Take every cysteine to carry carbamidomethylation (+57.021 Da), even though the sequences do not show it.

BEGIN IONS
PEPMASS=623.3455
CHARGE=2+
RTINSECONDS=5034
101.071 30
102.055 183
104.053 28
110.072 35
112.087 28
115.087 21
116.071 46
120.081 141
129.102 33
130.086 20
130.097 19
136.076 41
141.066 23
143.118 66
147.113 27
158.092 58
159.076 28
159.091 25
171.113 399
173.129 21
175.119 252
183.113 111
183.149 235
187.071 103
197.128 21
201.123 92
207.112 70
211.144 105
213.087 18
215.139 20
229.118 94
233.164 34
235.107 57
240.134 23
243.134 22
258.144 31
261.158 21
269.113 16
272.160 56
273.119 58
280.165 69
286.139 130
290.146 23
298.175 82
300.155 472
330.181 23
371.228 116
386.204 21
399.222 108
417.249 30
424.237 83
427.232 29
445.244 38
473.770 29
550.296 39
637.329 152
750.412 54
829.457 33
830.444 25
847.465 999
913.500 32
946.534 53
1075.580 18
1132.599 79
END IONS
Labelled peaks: 102.055 immonium E; 112.087 immonium R-17; 120.081 immonium F; 143.118 a2; 158.092 y1-17; 159.076 internal GE-28; 171.113 b2; 173.129 internal IS-28; 175.119 y1; 183.113 internal IS-18; 183.149 internal PI-28; 187.071 internal GE; 197.128 internal VP; 201.123 internal IS; 207.112 internal SF-28; 211.144 internal PI; 229.118 internal EV; 233.164 internal FI-28; 235.107 internal SF; 261.158 internal FI; 272.160 a3; 273.119 y2-17; 280.165 internal PIS-18; 286.139 internal GEV; 290.146 y2; 298.175 internal PIS; 300.155 b3; 371.228 a4; 386.204 y3-17; 399.222 b4; 424.237 y7^2; 445.244 internal PISF; 473.770 y8^2; 550.296 y4; 637.329 y5; 750.412 y6; 829.457 y7-18; 830.444 y7-17; 847.465 y7; 946.534 y8; 1075.580 y9; 1132.599 y10
Possible identities: {"IGEVPISFIDR": "99%"}
Mods: none; Theoretical neutral mass: 1244.6765 Da; Precursor mass error: -0.0 ppm; Matched intensity: 89%; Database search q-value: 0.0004; Protein match: Dolichol-phosphate mannosyltransferase subunit 1 (bma-dpm-1, A0A0J9Y5J9); Protein positions: 207-217

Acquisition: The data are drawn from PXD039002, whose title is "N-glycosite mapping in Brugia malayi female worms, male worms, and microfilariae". Source organism: Brugia malayi. Conditions of this sample: material: microfilariae; time: microfilariae; treatment: PNGase F deglycosylation in 18O water; extract: total tryptic peptides (no enrichment). Digestion protease: trypsin. Recorded with HCD fragmentation (instrument: Q Exactive).